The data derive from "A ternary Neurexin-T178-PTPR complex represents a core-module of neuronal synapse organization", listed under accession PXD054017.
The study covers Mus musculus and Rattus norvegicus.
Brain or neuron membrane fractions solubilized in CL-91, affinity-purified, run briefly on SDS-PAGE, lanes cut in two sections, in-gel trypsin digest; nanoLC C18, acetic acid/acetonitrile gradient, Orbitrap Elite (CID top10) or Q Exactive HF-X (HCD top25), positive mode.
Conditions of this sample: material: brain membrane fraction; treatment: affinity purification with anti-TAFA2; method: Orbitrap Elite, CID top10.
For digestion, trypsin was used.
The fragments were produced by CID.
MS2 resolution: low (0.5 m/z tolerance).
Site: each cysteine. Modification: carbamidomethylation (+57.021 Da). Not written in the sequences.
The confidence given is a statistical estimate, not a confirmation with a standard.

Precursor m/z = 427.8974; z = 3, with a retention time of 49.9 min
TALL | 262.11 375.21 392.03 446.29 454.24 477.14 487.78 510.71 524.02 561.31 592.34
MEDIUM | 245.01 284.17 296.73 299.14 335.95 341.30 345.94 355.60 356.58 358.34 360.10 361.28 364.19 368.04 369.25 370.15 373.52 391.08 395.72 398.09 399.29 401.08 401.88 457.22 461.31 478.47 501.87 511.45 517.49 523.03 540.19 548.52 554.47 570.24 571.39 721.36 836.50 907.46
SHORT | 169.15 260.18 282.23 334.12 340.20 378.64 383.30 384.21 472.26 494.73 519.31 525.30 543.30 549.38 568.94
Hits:
1) HLLLDEDALSR - near certain, 99%
Mods: none
Chemical formula: C55H92N16O19
Monoisotopic mass: 1280.6725 Da
Backbone bonds with an ion: 7 of 10
Order not fixed by the main ion series: H1-L3, L4-D5
Annotated peaks:
262.11 → y2
375.21 → y3
446.29 → y4
561.31 → y5
345.94 → y6 2+
364.19 → b3
592.34 → b5
296.73 → b5 2+
721.36 → b6
361.28 → b6 2+
836.50 → b7
907.46 → b8
454.24 → b8 2+
510.71 → b9 2+
554.47 → b10 2+
501.87 → b9-H2O 2+